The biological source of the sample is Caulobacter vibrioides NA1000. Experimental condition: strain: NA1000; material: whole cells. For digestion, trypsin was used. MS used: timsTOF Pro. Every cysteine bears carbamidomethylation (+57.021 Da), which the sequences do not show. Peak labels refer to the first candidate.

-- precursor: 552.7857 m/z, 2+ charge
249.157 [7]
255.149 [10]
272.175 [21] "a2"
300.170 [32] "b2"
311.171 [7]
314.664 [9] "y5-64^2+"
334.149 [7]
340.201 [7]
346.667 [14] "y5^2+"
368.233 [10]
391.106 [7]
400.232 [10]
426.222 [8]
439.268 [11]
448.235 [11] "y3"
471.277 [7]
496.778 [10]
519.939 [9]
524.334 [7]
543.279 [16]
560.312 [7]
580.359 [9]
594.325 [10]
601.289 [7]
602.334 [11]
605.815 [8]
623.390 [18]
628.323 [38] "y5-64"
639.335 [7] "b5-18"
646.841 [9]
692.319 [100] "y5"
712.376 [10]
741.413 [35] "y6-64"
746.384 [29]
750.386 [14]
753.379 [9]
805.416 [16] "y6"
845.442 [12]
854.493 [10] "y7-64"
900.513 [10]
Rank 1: WLIPM(ox)ICR (90%)
Mods: oxidation on M5
Molecular formula: C50H81N13O11S2
Calculated monoisotopic mass: 1103.5620 Da
Error: -4.7 ppm
Intensity explained: 50%
From protein: DEAD-box RNA helicase-like protein (CCNA_01546, A0A0H3C896)
Position in protein: 488-495
Precursor neutral mass: 1103.557 Da
Stretches of unproven order: W1-L2, P4-M5, I6-R8